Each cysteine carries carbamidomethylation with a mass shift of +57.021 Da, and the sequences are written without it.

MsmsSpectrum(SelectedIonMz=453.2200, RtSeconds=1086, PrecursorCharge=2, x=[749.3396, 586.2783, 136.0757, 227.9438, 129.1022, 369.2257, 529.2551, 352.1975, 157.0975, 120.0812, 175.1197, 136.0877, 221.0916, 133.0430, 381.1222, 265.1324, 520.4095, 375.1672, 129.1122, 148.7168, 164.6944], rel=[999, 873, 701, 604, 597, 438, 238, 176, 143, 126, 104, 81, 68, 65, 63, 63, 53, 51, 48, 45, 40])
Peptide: GVYGCPPR
Match confidence: 0.99
Monoisotopic mass: 904.4225 Da
Intensity explained: 82%
Bond coverage: 5 of 7
Source protein: 2-oxoadipate dehydrogenase complex component E1 (DHTKD1, A0A0P6IZX2)
Taxon: Heterocephalus glaber
Neutral mass: 904.425 Da
Stretches of unproven order: G1-V2
Fragment ions:
- y_1, 175.1197
- y_3, 369.2257
- y_4, 529.2551
- y_4^2, 265.1324
- y_5, 586.2783
- y_6, 749.3396
- b_2, 157.0975
- y_3-NH3, 352.1975
- a_2, 129.1022
- internal YG, 221.0916
- internal YGC, 381.1222
- imm(R), 129.1122
- imm(C(cam)), 133.0430
- imm(Y), 136.0757

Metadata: The study covers Mus musculus and Heterocephalus glaber. Digestion of the proteins employed trypsin. Setup: Orbitrap Exploris 480, HCD.